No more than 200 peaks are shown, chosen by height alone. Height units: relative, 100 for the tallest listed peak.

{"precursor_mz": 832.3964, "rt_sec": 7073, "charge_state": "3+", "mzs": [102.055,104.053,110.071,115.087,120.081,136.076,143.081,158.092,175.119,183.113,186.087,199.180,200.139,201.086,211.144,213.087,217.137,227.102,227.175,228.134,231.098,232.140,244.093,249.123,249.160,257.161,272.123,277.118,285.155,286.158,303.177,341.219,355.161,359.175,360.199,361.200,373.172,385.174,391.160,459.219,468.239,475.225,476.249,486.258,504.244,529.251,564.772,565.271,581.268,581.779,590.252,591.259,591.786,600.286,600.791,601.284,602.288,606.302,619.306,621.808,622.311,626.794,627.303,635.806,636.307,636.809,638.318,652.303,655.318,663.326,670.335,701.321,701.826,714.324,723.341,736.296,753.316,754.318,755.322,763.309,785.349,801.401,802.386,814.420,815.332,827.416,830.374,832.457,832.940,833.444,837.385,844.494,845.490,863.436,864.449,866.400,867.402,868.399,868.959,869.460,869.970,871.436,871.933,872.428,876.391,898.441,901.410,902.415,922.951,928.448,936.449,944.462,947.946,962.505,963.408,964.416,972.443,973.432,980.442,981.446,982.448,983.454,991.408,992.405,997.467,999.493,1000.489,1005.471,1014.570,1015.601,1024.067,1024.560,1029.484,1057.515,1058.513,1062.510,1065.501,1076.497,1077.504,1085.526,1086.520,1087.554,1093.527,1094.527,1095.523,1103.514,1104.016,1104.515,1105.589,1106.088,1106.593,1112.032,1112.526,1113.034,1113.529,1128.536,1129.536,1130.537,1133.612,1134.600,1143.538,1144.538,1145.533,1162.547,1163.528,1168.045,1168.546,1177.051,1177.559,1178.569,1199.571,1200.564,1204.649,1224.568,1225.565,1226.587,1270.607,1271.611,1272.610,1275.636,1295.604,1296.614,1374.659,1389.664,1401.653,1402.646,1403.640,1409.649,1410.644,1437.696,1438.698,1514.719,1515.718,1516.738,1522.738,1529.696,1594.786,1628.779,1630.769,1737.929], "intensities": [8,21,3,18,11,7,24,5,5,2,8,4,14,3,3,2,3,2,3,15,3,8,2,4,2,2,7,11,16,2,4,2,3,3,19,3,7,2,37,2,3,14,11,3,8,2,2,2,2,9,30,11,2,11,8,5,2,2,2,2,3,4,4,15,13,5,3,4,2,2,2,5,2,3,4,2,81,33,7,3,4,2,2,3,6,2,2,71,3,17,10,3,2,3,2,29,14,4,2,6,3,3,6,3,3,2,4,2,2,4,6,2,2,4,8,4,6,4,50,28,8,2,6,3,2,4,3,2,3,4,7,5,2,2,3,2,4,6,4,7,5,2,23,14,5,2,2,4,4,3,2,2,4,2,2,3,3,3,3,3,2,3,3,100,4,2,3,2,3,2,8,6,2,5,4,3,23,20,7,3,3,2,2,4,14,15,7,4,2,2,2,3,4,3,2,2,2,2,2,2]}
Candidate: AAETLDYHALNAMLNLYDDQGR picked at isotope +1
Match probability: 0.90
Modifications: none
Chemical formula: C107H164N30O37S
Calculated mass: 2493.1594 Da
Precursor neutral mass: 2494.167 Da (M+1 peak)
Matched peaks: 102.055 E immonium, 104.053 M immonium, 110.071 H immonium, 115.087 a2, 136.076 Y immonium, 143.081 b2, 158.092 y1-NH3, 175.119 y1, 186.087 internal NA, 200.139 internal LN-CO, 201.086 internal AE, 213.087 internal ET-H2O, 228.134 internal LN, 231.098 internal ET, 232.140 y2, 244.093 internal DQ, 272.123 b3, 341.219 internal LNL, 355.161 b4-H2O, 359.175 internal MLN, 360.199 y3, 361.200 y3 iso1, 373.172 b4, 475.225 y4, 486.258 b5, 590.252 y5, 591.259 y5 iso1, 600.286 b11(2+), 600.791 b11(2+) iso1, 635.806 b12(2+), 636.307 b12(2+) iso1, 636.809 b12(2+) iso2, 701.321 b13(2+), 701.826 b13(2+) iso1, 736.296 y6-NH3, 753.316 y6, 754.318 y6 iso1, 755.322 y6 iso2, 866.400 y7, 867.402 y7 iso1, 868.399 y7 iso2, 871.436 b16(2+), 871.933 b16(2+) iso1, 872.428 b16(2+) iso2, 901.410 b8, 902.415 b8 iso1, 963.408 y8-NH3, 964.416 y8-NH3 iso1, 972.443 b9, 980.442 y8, 981.446 y8 iso1, 982.448 y8 iso2, 983.454 y8 iso3, 1076.497 y9-NH3, 1077.504 y9-NH3 iso1, 1085.526 b10, 1086.520 b10 iso1, 1093.527 y9, 1094.527 y9 iso1, 1095.523 y9 iso2, 1103.514 y19-NH3(2+), 1104.016 y19-NH3(2+) iso1, 1104.515 y19-NH3(2+) iso2, 1112.032 y19(2+), 1112.526 y19(2+) iso1, 1113.034 y19(2+) iso2, 1113.529 y19(2+) iso3, 1168.045 y20-NH3(2+), 1168.546 y20-NH3(2+) iso1, 1199.571 b11, 1200.564 b11 iso1, 1224.568 y10, 1225.565 y10 iso1, 1270.607 b12, 1271.611 b12 iso1, 1272.610 b12 iso2, 1295.604 y11, 1296.614 y11 iso1, 1401.653 b13, 1402.646 b13 iso1, 1403.640 b13 iso2, 1409.649 y12, 1410.644 y12 iso1, 1514.719 b14, 1515.718 b14 iso1, 1522.738 y13, 1628.779 b15

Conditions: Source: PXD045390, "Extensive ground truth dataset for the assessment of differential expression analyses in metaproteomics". Proteins were proteolysed with trypsin. Acquisition: HCD on Orbitrap Exploris 480.